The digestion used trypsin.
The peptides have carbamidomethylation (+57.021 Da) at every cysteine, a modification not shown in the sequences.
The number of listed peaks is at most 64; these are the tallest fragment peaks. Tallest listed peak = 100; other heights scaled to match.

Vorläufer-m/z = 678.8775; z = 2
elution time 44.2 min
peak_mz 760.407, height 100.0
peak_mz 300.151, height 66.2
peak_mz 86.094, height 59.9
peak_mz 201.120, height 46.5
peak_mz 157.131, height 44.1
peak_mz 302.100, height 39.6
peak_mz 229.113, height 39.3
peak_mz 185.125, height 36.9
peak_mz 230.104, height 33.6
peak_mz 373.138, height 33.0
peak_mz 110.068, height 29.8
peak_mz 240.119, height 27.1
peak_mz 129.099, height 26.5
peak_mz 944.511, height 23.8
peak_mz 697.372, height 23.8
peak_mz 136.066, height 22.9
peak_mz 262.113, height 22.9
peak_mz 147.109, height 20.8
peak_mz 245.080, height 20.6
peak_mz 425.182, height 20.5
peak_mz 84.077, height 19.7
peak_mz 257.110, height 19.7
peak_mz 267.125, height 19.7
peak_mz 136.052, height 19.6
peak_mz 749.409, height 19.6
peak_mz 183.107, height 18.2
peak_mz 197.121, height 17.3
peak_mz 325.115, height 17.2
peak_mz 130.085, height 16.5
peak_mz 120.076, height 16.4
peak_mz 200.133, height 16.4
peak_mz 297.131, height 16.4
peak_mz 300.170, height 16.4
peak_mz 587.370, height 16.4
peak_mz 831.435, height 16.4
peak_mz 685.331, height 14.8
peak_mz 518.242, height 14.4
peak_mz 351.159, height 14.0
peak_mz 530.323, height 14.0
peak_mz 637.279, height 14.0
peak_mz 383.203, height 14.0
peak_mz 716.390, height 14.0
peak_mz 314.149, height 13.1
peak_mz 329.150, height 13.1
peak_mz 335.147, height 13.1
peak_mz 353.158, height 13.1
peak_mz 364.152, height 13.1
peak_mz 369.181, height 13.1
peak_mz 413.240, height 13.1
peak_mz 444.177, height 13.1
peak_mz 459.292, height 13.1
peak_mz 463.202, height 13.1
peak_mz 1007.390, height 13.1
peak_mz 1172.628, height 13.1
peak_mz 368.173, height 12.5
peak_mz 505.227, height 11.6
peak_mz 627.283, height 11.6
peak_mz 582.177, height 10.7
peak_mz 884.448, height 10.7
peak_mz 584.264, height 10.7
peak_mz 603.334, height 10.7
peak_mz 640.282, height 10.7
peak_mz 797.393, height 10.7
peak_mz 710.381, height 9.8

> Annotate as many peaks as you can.
y(1) +K at 147.109, y(4) +AQL at 459.292, y(5) +A at 530.323, y(6) +G at 587.370, y(7) +E at 716.390, y(8) +D at 831.435, y(9) +I at 944.511, y(11) +DL at 1172.628, b(2) +AI at 185.125, b(3) +D at 300.151, b(4) +L at 413.240, y(1)-H2O at 129.099, y(1)-NH3 at 130.085, a(2) at 157.131, int DEG at 302.100, int EGAA at 329.150, int DEGA at 373.138, L/I immonium at 86.094

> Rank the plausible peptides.
AIDLIDEGAAQLK [99%]

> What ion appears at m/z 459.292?
m/z 459.292: y(4), the last 4 residues (AQLK), charge 1+.

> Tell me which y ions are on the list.
y1, y4, y5, y6, y7, y8, y9 and y11.

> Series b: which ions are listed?
b2, b3 and b4.

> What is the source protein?
Chaperone protein ClpB (clpB, P71404, Helicobacter pylori), residues 387 to 399.